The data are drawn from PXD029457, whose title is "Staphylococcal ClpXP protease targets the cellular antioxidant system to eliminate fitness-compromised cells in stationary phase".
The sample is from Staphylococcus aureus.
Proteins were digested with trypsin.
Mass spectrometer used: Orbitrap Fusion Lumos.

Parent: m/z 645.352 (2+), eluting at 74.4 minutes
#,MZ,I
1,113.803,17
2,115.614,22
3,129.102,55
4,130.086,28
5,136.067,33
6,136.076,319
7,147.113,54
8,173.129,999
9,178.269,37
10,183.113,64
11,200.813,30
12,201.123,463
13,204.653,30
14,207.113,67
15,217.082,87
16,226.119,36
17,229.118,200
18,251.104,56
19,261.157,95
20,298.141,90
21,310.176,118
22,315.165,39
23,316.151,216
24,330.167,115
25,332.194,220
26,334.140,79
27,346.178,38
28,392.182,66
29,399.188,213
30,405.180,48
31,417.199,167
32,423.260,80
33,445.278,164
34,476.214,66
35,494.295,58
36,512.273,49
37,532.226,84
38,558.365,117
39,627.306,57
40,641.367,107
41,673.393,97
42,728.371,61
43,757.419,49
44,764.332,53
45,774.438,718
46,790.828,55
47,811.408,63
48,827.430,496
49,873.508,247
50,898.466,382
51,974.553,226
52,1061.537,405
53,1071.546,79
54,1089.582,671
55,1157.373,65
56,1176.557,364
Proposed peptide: SLDTVTDILANK
How sure: 0.99
Modifications: none; Formula: C55H96N14O21; Theoretical neutral mass: 1288.6874 Da; Share of listed intensity explained: 61%; Bonds covered: 10 of 11; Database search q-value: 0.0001; Protein: Putative NAD(P)H nitroreductase SAV2523 (SAV2523, Q99RB2); Taxon: Staphylococcus aureus; Precursor neutral mass: 1288.689 Da; Order not shown by the fragments: S1-L2
Peak identities:
* 129.102 = y1-H2O
* 130.086 = y1-NH3
* 147.113 = y1
* 173.129 = a2
* 183.113 = b2-H2O
* 201.123 = b2
* 217.082 = int DT
* 229.118 = int LD
* 261.157 = y2
* 298.141 = b3-H2O
* 315.165 = y3-NH3
* 316.151 = b3
* 330.167 = int LDT
* 332.194 = y3
* 399.188 = b4-H2O
* 417.199 = b4
* 445.278 = y4
* 558.365 = y5
* 673.393 = y6
* 757.419 = y7-NH3
* 774.438 = y7
* 873.508 = y8
* 974.553 = y9
* 1089.582 = y10